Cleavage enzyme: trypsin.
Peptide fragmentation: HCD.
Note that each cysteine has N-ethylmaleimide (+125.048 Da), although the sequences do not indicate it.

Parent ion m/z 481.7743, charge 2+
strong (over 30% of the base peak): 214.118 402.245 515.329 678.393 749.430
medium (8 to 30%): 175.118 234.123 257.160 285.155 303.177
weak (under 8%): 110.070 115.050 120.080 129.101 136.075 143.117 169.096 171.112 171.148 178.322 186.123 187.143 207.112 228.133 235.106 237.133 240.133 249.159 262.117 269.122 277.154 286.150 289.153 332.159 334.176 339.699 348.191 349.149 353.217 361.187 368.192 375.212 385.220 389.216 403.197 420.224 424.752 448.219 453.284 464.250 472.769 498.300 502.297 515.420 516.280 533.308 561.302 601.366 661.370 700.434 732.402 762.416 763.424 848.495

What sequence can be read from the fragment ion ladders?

Precursor m/z 481.7743 at 2+ works out to 961.534 Da neutral mass.

We read the y series from the C-terminus, starting from water plus a proton (19.018):
y1 175.118: +156.100 = R
y2 303.177: +128.059 = Q
y3 402.245: +99.068 = V
y4 515.329: +113.084 = L/I
y5 678.393: +163.064 = Y
y6 749.430: +71.037 = A
y7 848.495: +99.065 = V
Last y -> MH+ (whole peptide): 114.05 = possibly N, or G + G

b ions: N-terminus first, starting mass one proton (1.007):
b 115.050: +114.043 = possibly N, or G + G
b 214.118: +99.068 = V
b 285.155: +71.037 = A
b 448.219: +163.064 = Y
b 561.302: +113.083 = L/I
MH+ minus water minus the last b ion: 383.23 = residues left unassigned

These singly charged ions give only part of the sequence: <gap 114.043>VAYLVQR. Any L could be I.

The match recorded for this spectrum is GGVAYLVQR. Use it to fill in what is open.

GG weighs 114.043, for the gap of 114.043.
Whole peptide: calculated 961.535 Da, measured 961.534.

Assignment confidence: secure
Peak assignments: 115.050 [b2]; 136.075 [Imm-Y]; 143.117 [int(VA-CO)]; 171.112 [int(VA)]; 175.118 [y1]; 186.123 [a3]; 207.112 [int(AY-CO)]; 214.118 [b3]; 228.133 [int(VQ)]; 235.106 [int(AY)]; 249.159 [int(YL-CO)]; 257.160 [a4]; 277.154 [int(YL)]; 285.155 [b4]; 286.150 [y2-NH3]; 303.177 [y2]; 334.176 [int(VAY)]; 339.699 [y5++]; 348.191 [int(AYL)]; 385.220 [y3-NH3]; 402.245 [y3]; 420.224 [a5]; 424.752 [y7++]; 448.219 [b5]; 472.769 [parent-H2O++]; 498.300 [y4-NH3]; 515.329 [y4]; 533.308 [a6]; 561.302 [b6]; 661.370 [y5-NH3]; 678.393 [y5]; 732.402 [y6-NH3]; 749.430 [y6]; 848.495 [y7]